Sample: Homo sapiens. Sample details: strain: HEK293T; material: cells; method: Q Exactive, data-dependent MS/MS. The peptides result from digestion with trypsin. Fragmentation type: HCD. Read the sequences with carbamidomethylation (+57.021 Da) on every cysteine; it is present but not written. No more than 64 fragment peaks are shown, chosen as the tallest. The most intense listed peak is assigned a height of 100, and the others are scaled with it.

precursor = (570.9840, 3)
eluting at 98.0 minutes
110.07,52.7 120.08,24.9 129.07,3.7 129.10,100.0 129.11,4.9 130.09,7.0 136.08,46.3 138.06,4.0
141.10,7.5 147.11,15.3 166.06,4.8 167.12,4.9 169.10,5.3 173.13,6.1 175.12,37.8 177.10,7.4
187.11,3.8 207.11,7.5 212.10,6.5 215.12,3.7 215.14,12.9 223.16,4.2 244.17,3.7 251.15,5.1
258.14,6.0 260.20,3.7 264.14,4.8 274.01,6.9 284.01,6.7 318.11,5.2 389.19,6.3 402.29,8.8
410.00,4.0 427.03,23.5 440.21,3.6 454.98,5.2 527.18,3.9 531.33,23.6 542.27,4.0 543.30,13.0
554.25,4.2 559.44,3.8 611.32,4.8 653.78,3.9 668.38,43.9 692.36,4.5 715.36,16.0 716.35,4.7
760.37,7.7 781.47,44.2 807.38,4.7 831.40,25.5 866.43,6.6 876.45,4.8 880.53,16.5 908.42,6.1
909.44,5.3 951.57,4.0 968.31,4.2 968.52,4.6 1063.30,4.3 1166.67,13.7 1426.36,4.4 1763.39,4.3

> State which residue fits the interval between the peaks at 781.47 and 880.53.
A difference of 99.06 is observed; it matches valine (V), residue mass 99.07.

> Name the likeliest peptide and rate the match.
1) KMEGVTNAVLHEVKR 99%

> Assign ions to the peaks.
* 175.12 = y_1
* 402.29 = y_3
* 531.33 = y_4
* 668.38 = y_5
* 781.47 = y_6
* 880.53 = y_7
* 951.57 = y_8
* 1166.67 = y_10
* 389.19 = b_3
* 760.37 = b_7
* 831.40 = b_8
* 264.14 = b_5-H2O²⁺
* 258.14 = internal-GVT
* 318.11 = internal-MEG
* 110.07 = imm. H

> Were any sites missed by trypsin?
Uncut after K1 and K14; total 2.

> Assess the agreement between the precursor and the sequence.
The calculated m/z equals 570.9822; accordingly, the error equals +3.2 ppm.

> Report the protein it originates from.
Alpha-ketoglutarate-dependent dioxygenase FTO (FTO, Q9C0B1), residues 409 to 423.